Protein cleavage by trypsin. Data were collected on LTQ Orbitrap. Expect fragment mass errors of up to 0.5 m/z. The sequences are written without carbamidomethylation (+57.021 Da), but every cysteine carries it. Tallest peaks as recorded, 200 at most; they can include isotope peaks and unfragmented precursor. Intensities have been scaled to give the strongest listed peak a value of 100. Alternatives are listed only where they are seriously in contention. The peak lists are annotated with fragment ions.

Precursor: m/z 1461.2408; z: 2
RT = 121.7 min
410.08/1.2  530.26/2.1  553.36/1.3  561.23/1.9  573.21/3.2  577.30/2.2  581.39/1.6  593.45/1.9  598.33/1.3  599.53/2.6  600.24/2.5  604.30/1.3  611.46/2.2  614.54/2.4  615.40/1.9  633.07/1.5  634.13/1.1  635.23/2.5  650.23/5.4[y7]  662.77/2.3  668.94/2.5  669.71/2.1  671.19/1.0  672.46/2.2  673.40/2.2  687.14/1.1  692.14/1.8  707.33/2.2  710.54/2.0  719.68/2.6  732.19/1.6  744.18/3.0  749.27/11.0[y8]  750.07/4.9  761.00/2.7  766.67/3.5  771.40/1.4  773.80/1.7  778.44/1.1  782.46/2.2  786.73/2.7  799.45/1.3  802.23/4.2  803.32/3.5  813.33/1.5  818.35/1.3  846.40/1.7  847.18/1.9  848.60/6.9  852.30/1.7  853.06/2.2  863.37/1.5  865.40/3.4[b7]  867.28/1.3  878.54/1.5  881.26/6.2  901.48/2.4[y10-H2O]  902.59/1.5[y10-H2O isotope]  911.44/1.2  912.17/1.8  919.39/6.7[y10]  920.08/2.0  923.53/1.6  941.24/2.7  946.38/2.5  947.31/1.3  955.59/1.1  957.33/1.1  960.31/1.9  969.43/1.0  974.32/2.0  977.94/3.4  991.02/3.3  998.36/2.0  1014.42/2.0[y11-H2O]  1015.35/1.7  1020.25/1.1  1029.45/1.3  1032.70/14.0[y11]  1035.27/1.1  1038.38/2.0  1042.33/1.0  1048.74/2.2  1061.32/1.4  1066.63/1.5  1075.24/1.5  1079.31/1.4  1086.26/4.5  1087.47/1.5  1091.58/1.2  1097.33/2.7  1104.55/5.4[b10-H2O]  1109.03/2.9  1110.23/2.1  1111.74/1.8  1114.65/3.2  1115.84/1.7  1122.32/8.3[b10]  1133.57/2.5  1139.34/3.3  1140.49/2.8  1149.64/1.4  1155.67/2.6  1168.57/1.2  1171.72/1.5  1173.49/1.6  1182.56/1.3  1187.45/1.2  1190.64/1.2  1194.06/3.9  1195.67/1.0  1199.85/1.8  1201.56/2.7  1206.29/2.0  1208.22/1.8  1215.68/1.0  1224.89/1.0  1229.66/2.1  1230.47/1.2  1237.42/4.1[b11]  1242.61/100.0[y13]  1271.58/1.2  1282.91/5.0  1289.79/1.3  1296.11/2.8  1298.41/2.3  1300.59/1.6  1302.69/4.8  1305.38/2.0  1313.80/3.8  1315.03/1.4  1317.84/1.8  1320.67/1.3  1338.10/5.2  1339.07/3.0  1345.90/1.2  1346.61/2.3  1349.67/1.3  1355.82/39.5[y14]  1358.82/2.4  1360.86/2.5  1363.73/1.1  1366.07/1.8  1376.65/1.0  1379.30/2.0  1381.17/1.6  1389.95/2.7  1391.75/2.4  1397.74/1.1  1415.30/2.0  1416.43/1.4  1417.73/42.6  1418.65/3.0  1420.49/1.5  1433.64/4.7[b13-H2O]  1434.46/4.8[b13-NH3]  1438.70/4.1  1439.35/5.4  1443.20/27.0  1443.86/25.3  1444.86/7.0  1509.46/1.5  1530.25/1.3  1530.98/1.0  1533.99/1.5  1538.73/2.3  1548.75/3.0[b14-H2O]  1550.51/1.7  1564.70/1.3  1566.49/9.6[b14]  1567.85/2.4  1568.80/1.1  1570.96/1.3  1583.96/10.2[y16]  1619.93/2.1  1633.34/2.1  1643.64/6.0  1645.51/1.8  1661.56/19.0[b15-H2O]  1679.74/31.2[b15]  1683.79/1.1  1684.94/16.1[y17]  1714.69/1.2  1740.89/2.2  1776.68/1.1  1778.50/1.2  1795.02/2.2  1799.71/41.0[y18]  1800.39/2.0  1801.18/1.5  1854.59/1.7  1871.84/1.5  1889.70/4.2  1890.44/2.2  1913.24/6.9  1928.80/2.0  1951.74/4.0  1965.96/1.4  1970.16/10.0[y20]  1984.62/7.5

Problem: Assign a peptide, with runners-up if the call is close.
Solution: LQDVMYDSGIDTLDLPILAVVGSQSSGK
Reliability: 0.99